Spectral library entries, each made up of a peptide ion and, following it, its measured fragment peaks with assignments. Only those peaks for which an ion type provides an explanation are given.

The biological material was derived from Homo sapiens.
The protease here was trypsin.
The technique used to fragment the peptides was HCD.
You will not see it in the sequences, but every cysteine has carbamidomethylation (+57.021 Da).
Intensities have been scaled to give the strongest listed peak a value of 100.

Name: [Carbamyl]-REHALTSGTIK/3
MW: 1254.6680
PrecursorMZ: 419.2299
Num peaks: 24
110.071 27 imm(H)
129.102 57 y1-18
130.086 53 y1-17
147.112 70 y1
171.076 13 internal TS-18
189.087 34 internal TS
233.611 100 b3^2
260.195 22 y2
269.129 81 b4^2
325.672 22 b5^2
367.191 16 b6-18^2
413.556 15 p-17^3
439.218 24 b8-18^2
448.220 12 b8^2
449.187 16 b3-17
466.214 84 b3
489.740 24 b9-18^2
505.296 36 y5
509.256 13 a4
520.225 16 b4-17
537.251 65 b4
606.344 86 y6
650.332 13 b5
719.428 29 y7
Confidence: secure, 99%

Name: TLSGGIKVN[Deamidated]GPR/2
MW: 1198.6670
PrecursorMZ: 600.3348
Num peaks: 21
145.063 1 internal SG
173.131 1 internal LS-28
175.121 7 y1
183.115 1 internal LS-18
187.147 100 a2
201.126 2 internal LS
202.085 4 internal SGG
215.142 17 b2
228.137 2 internal GGI
255.149 3 y2-17
272.176 3 y2
302.176 2 b3
312.171 2 y3-17
315.171 3 internal LSGG
329.198 78 y3
398.205 2 b5-18
426.217 2 y4-18
427.200 4 y4-17
444.227 22 y4
526.270 1 y5-17
543.296 10 y5
Confidence: probable, 90%